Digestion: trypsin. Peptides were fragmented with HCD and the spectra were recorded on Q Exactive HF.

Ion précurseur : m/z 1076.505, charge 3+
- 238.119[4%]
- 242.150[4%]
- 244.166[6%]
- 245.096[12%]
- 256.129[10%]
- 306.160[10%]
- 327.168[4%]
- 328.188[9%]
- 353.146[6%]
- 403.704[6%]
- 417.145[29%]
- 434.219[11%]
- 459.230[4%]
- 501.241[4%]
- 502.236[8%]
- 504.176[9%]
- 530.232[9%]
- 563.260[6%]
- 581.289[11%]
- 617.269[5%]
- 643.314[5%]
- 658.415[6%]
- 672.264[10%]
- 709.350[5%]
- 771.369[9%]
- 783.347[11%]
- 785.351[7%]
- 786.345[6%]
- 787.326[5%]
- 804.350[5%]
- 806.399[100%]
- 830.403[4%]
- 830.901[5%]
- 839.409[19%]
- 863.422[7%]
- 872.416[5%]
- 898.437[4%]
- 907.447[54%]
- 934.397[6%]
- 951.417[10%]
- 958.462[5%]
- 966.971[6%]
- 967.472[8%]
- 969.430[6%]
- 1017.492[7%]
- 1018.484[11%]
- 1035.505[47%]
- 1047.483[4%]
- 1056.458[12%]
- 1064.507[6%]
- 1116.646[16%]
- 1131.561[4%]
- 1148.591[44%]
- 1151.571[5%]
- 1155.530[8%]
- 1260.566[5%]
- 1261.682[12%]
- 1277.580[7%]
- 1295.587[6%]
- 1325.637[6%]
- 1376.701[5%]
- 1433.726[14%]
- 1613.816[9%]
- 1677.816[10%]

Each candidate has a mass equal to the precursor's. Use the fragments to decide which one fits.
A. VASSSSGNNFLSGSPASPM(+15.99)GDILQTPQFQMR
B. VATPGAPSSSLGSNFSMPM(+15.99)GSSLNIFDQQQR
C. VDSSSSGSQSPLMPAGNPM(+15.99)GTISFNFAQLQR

A fits best. Totals of matched b and y ions: 19 for A, 0 for B and 0 for C.

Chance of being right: 0.99
Fragment ions:
mz,ion
238.119,int SPA-H2O
242.150,int LQ
245.096,int PM(+15.99)
256.129,int SPA
306.160,y2
327.168,b4-H2O
403.704,y6^2+
417.145,int PM(+15.99)GD
434.219,y3
530.232,int PM(+15.99)GDI
581.289,y4
643.314,int PM(+15.99)GDIL
709.350,y5
786.345,b9-H2O
787.326,b9-NH3
804.350,b9
806.399,y6
830.403,y14-H2O^2+
830.901,y14-NH3^2+
839.409,y14^2+
907.447,y7
934.397,b10-NH3
951.417,b10
958.462,y17-NH3^2+
966.971,y17^2+
967.472,y17^2+ isotope
1017.492,y8-H2O
1018.484,y8-NH3
1035.505,y8
1047.483,b11-NH3
1064.507,b11
1131.561,y9-NH3
1148.591,y9
1261.682,y10
1277.580,b14-H2O
1295.587,b14
1376.701,y11
1433.726,y12
1613.816,y14-CH4SO
1677.816,y14